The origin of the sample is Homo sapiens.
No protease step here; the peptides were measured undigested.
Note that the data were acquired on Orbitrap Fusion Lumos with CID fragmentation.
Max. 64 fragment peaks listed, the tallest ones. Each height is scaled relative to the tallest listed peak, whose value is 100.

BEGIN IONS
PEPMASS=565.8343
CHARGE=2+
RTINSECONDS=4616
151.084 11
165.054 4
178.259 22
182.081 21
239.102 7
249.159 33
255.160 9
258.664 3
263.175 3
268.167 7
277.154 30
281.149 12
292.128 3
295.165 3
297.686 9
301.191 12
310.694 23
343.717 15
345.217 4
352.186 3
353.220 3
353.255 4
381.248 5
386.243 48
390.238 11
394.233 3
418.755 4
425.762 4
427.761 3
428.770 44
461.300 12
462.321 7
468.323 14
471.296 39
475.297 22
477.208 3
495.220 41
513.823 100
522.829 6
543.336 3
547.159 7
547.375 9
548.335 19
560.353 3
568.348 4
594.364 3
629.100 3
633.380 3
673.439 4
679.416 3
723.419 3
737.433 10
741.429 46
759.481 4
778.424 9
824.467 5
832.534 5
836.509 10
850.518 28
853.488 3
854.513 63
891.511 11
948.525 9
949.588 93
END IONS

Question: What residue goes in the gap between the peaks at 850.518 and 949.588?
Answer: Peak-to-peak difference 99.070; matches valine (V), residue mass 99.068.

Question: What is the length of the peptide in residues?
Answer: The peptide has 9 residues.

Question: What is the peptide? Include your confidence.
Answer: YLLPHILVY - firm

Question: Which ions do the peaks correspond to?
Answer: 182.081 = y(1), 249.159 = a(2), 277.154 = b(2), 281.149 = y(2), 390.238 = b(3), 394.233 = y(3), 425.762 = b(7)++, 427.761 = y(7)++, 475.297 = b(8)++, 560.353 = internal PHILV, 737.433 = b(6), 741.429 = y(6), 850.518 = b(7), 854.513 = y(7), 949.588 = b(8)

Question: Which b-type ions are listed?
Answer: b2, b3, b6, b7 and b8.

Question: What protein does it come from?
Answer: Serine/threonine-protein kinase ATR (ATR, Q13535), residues 1527 to 1535.